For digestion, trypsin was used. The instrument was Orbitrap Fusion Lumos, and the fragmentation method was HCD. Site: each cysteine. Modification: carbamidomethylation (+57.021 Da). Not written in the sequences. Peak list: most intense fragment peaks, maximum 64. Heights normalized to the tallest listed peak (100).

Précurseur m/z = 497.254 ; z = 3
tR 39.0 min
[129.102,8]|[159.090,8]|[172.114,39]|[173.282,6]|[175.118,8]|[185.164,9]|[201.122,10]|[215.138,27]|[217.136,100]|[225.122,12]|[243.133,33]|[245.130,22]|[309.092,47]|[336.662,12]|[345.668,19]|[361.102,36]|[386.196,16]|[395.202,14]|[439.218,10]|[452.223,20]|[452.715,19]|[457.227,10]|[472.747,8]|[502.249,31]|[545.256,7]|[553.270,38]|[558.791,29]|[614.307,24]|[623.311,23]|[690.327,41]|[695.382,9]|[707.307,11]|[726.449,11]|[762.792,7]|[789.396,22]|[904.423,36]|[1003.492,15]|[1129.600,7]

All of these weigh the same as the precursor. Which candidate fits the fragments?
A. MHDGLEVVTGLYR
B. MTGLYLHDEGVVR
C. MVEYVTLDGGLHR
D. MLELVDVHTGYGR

(D)
Ion types: b and y; matched: 1 for A, 1 for B, 1 for C and 14 for D.

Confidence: almost certain, 99%
Interpreted peaks:
217.136	a2
690.327	y6
553.270	y5
904.423	y8
243.133	int. LE
502.249	y9 2+
558.791	y10 2+
215.138	int. LE-CO
614.307	y11-H2O 2+
623.311	y11 2+
789.396	y7
245.130	b2
452.223	y4
452.715	y8 2+
345.668	y6 2+
386.196	y7-H2O 2+
1003.492	y9
395.202	y3
225.122	int. LE-H2O
336.662	y6-H2O 2+
457.227	int. ELVD
175.118	y1